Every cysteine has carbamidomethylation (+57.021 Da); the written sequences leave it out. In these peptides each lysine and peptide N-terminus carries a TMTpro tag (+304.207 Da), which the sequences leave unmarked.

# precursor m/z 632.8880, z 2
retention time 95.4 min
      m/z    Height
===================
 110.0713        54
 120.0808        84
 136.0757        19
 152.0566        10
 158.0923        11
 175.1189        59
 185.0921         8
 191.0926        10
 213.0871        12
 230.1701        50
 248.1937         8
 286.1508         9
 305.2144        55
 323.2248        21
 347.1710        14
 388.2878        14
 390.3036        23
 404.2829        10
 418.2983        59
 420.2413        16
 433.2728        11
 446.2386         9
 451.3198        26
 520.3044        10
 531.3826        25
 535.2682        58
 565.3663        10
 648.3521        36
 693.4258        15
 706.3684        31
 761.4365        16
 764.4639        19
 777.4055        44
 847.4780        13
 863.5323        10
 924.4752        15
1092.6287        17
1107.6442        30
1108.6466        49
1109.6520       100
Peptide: IFQAVVQR
Posterior probability: 99%
Formula: C52[13C]7H98N14[15N]2O14; Explained intensity: 36%; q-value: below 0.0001; Taxon: Homo sapiens; Stretches of unproven order: V6-Q7
Explained peaks: 120.0808 is imm(F); 158.0923 is y1-NH3; 175.1189 is y1; 286.1508 is y2-NH3; 305.2144 is tag ion; 347.1710 is internal-FQA; 390.3036 is a1; 418.2983 is b1; 446.2386 is internal-FQAV; 565.3663 is b2; 693.4258 is b3; 764.4639 is b4; 847.4780 is y7; 863.5323 is b5

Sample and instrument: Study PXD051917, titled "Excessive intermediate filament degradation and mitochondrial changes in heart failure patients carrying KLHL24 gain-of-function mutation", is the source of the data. The sample was obtained from Homo sapiens. Cleavage enzyme: trypsin. Fragment spectra were generated by HCD and measured on Orbitrap Exploris 480.